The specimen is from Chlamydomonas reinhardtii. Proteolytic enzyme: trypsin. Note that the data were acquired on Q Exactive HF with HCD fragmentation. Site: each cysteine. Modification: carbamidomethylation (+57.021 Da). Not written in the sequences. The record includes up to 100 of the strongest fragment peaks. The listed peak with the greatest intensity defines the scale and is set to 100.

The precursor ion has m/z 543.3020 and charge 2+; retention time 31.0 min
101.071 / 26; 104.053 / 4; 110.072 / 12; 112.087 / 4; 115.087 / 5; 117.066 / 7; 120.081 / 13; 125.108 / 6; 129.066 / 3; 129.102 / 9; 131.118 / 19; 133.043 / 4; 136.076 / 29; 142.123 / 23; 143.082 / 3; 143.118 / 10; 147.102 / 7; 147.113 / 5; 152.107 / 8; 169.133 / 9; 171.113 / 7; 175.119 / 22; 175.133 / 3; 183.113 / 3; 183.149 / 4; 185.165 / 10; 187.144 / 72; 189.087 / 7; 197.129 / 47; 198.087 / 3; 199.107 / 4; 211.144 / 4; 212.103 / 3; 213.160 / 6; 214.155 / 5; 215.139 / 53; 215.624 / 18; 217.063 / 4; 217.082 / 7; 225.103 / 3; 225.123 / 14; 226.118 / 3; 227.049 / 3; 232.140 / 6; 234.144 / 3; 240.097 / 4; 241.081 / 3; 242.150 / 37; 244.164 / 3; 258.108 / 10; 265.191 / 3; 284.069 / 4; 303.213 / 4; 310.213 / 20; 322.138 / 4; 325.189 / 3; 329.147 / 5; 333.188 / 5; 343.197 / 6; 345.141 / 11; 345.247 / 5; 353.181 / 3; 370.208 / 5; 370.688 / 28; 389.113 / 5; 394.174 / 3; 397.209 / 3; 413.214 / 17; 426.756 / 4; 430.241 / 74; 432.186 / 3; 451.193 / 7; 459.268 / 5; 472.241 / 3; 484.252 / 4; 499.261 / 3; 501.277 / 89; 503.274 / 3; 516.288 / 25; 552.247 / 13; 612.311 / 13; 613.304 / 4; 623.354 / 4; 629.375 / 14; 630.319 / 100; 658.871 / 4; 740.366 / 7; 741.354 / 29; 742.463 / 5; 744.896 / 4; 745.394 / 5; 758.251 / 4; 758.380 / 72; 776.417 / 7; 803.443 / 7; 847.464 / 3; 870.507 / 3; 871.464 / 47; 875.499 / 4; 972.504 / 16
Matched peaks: {"imm(Q)": 101.071, "imm(R-NH3)": 112.087, "int(PT-CO)": 171.113, "y1+": 175.119, "a2+": 187.144, "b2-H2O+": 197.129, "int(PT)": 199.107, "int(LQ-CO)": 214.155, "b2+": 215.139, "y2+": 232.140, "int(QE-H2O)": 240.097, "int(LQ)": 242.150, "int(QE)": 258.108, "b3-H2O+": 310.213, "int(TLQ-H2O)": 325.189, "int(QEA)": 329.147, "y3+": 333.188, "int(TLQ)": 343.197, "y7-H2O++": 370.688, "y4-NH3+": 413.214, "y4+": 430.241, "int(TLQE)": 472.241, "y5-NH3+": 484.252, "y5+": 501.277, "y6-H2O+": 612.311, "y6+": 630.319, "y7-H2O+": 740.366, "y7-NH3+": 741.354, "y7+": 758.380, "y8+": 871.464, "y9+": 972.504}
Best candidate: LTLQEAPTGR - 99%
Molecular formula: C46H80N14O16 | Mass error: +1.6 ppm | Explained intensity: 64% | Backbone bonds with an ion: 9 of 9 | Protein: adenylate kinase (CHLRE_12g519950v5, A0A2K3D425) | Residues: 2178-2187 | Taxon: Chlamydomonas reinhardtii | Neutral mass: 1084.589 Da | Order not fixed by the main ion series: none